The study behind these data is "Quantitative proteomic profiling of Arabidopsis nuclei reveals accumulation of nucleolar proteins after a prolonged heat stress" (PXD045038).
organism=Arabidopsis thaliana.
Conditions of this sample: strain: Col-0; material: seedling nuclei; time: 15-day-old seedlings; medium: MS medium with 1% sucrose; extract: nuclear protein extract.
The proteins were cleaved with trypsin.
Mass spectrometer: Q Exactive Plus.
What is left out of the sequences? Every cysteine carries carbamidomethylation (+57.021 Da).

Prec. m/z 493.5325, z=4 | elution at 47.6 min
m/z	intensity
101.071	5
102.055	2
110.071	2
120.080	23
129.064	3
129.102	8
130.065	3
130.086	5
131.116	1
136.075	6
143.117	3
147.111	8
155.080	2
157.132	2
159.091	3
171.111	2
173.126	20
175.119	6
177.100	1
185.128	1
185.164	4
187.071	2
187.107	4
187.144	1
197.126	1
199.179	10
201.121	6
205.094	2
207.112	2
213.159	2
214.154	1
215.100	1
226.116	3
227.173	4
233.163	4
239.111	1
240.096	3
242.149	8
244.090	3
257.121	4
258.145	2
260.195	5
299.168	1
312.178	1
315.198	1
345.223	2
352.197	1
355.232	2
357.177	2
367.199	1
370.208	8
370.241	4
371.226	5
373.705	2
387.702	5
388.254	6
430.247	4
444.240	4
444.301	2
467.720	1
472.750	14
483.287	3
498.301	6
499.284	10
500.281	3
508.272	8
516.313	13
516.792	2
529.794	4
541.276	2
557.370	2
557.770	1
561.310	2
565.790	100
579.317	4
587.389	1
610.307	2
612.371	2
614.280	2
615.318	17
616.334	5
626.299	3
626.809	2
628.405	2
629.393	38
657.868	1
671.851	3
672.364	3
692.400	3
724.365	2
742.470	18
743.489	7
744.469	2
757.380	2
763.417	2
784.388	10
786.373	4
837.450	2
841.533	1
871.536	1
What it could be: {"RRAEGGFLGADVILQQLK": "near certain"}
Modified residues: none
Molecular formula: C87H147N27O25
Theoretical neutral mass: 1970.1061 Da
Error: -2.7 ppm
Bonds covered: 11 of 17
Neutral mass: 1970.101 Da
Order not fixed by the main ion series: R1-F7
Peaks accounted for:
y1: 147.111
y2: 260.195
y3: 388.254
y4: 516.313
y5: 629.393
y5 2+: 315.198
y6: 742.470
y7: 841.533
b7 2+: 387.702
b8 2+: 444.240
b9 2+: 472.750
b10 2+: 508.272
b11 2+: 565.790
b12 2+: 615.318
b13 2+: 671.851
y1-H2O: 129.102
y1-NH3: 130.086
y3-H2O: 370.241
y3-NH3: 371.226
y4-H2O: 498.301
y4-NH3: 499.284
y5-NH3: 612.371
y13-H2O 2+: 692.400
b6-NH3: 610.307
b7-NH3: 757.380
GA internal: 129.064
LG-CO internal: 143.117
LG internal: 171.111
GF-CO internal: 177.100
VI-CO internal: 185.164
EG internal: 187.071
DV-CO internal: 187.107
IL-CO internal: 199.179
GF internal: 205.094
VI internal: 213.159
LQ-CO internal: 214.154
DV internal: 215.100
IL internal: 227.173
LQ internal: 242.149
EGG internal: 244.090
QQ internal: 257.121
ILQ internal: 355.232
LGAD internal: 357.177
LQQ internal: 370.208
ILQQ internal: 483.287
imm. Q: 101.071
imm. E: 102.055
imm. F: 120.080